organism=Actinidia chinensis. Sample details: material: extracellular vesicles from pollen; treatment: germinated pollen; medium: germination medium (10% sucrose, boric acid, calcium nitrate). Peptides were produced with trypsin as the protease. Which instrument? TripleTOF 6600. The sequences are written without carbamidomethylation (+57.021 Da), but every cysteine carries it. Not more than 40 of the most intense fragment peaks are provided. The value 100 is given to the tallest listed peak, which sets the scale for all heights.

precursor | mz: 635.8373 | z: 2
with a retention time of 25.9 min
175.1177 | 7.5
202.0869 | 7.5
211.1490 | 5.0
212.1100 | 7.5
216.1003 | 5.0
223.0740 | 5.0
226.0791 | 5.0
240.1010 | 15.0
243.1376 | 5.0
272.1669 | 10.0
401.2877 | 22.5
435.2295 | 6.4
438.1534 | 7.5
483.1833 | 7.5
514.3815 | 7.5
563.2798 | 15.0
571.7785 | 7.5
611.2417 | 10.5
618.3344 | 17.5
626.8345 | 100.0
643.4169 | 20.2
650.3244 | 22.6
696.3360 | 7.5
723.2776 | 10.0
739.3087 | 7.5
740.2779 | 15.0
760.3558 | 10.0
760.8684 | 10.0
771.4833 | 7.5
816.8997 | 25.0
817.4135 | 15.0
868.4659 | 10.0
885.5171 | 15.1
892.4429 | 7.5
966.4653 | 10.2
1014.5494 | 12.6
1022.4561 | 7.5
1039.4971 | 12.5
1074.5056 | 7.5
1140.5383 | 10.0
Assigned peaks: 175.1177 is y1 | 401.2877 is y3 | 643.4169 is y5 | 771.4833 is y6 | 885.5171 is y7 | 1014.5494 is y8 | 240.1010 is b2-NH3 | 483.1833 is b4-NH3 | 611.2417 is b5-NH3 | 739.3087 is b6-H2O | 740.2779 is b6-NH3 | 966.4653 is b8-NH3 | 626.8345 is prec-H2O++
Candidates, best first:
1. QQENQELLIR (near certain, 99%)
Molecular formula: C53H91N17O19
Calculated monoisotopic mass: 1269.6677 Da
Error: -6.0 ppm
Share of listed intensity explained: 49%
Cleavages seen: 6 of 9
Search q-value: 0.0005